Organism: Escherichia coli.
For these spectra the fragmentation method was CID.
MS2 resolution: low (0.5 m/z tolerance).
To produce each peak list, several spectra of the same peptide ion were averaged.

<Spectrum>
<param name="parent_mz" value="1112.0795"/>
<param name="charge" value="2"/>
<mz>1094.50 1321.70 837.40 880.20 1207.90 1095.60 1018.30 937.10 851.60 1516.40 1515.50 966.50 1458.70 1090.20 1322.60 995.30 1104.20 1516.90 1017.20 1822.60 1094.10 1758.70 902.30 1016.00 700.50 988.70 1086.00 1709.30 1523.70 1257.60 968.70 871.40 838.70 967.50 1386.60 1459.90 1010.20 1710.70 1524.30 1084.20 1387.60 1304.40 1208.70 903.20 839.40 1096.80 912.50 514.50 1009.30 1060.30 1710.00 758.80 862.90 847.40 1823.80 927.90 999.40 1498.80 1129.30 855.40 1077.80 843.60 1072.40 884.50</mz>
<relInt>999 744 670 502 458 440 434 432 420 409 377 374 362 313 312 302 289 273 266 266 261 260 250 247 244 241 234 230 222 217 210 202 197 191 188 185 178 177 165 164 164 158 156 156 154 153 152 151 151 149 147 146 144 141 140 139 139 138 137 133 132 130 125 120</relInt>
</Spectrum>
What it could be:
1) TSYIGGEGHNLQEHSVILIR (prob. 99%)
Bond coverage: 13 of 19
Protein: Small ribosomal subunit protein uS12 (rpsL, P0A7S3)
Organism: Escherichia coli
Order not fixed by the main ion series: T1-S2, Y3-I4, G6-E7, S15-V16, L18-R20
Annotated peaks:
514.50	y(4)
700.50	y(6)
837.40	y(7)
966.50	y(8)
1094.50	y(9)
1207.90	y(10)
1321.70	y(11)
1458.70	y(12)
1515.50	y(13)
851.60	y(15)++
1758.70	y(16)
880.20	y(16)++
1018.30	y(18)++
902.30	b(9)
1129.30	b(11)
1257.60	b(12)
1386.60	b(13)
1523.70	b(14)
855.40	b(16)++
1822.60	b(17)
999.40	b(10)-NH3
903.20	b(9) iso1
967.50	y(8) iso1
1095.60	y(9) iso1
1322.60	y(11) iso1
1387.60	b(13) iso1
1516.40	y(13) iso1